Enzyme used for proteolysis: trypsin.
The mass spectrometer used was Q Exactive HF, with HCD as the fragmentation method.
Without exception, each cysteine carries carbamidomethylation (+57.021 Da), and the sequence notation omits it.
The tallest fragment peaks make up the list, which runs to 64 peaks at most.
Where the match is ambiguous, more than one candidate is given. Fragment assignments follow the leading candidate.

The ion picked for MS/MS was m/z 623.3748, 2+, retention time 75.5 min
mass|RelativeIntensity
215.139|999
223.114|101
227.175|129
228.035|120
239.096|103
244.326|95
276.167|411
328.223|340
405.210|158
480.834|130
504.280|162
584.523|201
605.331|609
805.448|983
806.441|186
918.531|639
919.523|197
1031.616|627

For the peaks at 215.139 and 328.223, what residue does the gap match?
The step is 113.084; leucine or isoleucine (L/I) has residue mass 113.084 and matches it.

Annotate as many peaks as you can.
m/z 276.167: y2 +TR
m/z 405.210: y3 +E
m/z 504.280: y4 +V
m/z 605.331: y5 +T
m/z 805.448: y6 +K[+72.0211]
m/z 918.531: y7 +I
m/z 1031.616: y8 +L
m/z 215.139: b2 +TL
m/z 328.223: b3 +L
m/z 227.175: LL internal

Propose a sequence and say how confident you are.
#1 TLLIK[+72.0211]TVETR | 90%

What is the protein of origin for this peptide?
Vimentin (VIM, P08670), residues 441 to 450.

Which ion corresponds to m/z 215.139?
Identity of m/z 215.139: b2 - the first 2 residues (TL), charge 1+.